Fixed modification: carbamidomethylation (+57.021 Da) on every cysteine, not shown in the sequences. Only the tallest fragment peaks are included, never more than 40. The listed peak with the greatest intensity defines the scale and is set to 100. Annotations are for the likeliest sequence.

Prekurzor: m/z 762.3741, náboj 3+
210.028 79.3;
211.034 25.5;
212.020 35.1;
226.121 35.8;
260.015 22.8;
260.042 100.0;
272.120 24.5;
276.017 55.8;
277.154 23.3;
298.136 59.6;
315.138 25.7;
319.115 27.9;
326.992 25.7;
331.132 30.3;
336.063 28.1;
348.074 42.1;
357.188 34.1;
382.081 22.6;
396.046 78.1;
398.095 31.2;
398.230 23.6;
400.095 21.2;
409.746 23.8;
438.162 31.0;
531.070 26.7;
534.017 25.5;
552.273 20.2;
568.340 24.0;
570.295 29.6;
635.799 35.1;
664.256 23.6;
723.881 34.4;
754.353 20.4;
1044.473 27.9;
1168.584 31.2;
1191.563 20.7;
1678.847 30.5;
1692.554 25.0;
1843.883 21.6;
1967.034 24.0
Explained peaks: {"y4": 552.273, "y10": 1168.584, "b14^2+": 754.353}
Top candidate: DTNIELSKDTSTSDLLEFEK
Confidence in the match: possible, 60%
Next best: something else [possible, 40%]
Measured neutral mass: 2284.100 Da

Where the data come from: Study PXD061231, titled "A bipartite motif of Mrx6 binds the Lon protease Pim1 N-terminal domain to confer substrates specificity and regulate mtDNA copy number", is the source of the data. The analysed material came from Saccharomyces cerevisiae. Recorded for this sample: material: mitochondria. Proteins were cut into peptides with trypsin. What were the spectra measured on? impact II. Note that fragments of known charge are reported as if singly charged.